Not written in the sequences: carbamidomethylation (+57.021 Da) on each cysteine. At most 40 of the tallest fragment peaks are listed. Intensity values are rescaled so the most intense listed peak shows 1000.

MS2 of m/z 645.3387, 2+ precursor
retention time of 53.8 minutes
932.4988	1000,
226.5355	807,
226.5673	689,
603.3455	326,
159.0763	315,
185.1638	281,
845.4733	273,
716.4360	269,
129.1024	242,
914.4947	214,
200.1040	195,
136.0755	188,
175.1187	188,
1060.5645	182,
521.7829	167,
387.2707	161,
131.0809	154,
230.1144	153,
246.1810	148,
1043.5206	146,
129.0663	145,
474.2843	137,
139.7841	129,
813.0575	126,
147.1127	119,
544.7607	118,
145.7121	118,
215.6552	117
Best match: TGAQSELTDLVR [0.99]
Formula: C53H92N16O21
Calculated monoisotopic mass: 1288.6623 Da
Mass error: +0.4 ppm
Explained intensity: 53%
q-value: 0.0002
Residues whose order the peaks leave open: T1-G2, T8-D9, L10-V11
Fragment annotation: 932.4988 (y8), 603.3455 (y5), 159.0763 (b2), 845.4733 (y7), 716.4360 (y6), 914.4947 (y8-H2O), 200.1040 (internal AQ), 175.1187 (y1), 1060.5645 (y9), 521.7829 (y9-H2O(2+)), 387.2707 (y3), 131.0809 (a2), 230.1144 (b3), 129.0663 (internal GA)

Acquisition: Material from Fomitopsis pinicola was analysed. Digestion protease: trypsin. The spectra were recorded on Orbitrap Exploris 480.